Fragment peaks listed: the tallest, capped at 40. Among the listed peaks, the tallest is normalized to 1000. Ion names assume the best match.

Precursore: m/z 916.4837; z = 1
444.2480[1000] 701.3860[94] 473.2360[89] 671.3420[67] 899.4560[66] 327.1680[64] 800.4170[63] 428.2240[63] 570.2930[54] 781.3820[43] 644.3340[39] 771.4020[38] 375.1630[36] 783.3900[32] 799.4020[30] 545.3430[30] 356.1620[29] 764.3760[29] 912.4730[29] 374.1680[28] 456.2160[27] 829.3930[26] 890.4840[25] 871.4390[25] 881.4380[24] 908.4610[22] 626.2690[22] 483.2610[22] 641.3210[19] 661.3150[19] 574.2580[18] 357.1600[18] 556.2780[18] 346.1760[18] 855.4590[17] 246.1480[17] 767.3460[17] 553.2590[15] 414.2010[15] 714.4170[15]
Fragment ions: 246.1480 is y2 +QV, 444.2480 is y4 +PT, 701.3860 is y7 +TGV, 374.1680 is b4, 473.2360 is b5 +V, 570.2930 is b6 +P, 671.3420 is b7 +T, 799.4020 is b8 +Q, 356.1620 is b4-18, 456.2160 is b5-17, 553.2590 is b6-17, 781.3820 is b8-18, 346.1760 is a4, 771.4020 is a8, 899.4560 is precursor-17, 327.1680 is PTQ internal
Putative peptide: SQTGVPTQV 0.99
Monoisotopic mass: 915.4662 Da; Explained intensity: 72%; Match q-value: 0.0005; Protein: MHC class II regulatory factor RFX1 (RFX1, P22670); Location: 126-134; Measured neutral mass: 915.476 Da

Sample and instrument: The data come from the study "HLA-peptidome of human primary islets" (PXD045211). Sample: Homo sapiens. The sample: material: pancreatic islets; clinical group: non-diabetic donor; treatment: none (untreated); extract: HLA class I-bound peptides (W6/32 immunoprecipitation). The experiment did not involve protease digestion of the sample. The data come from timsTOF SCP.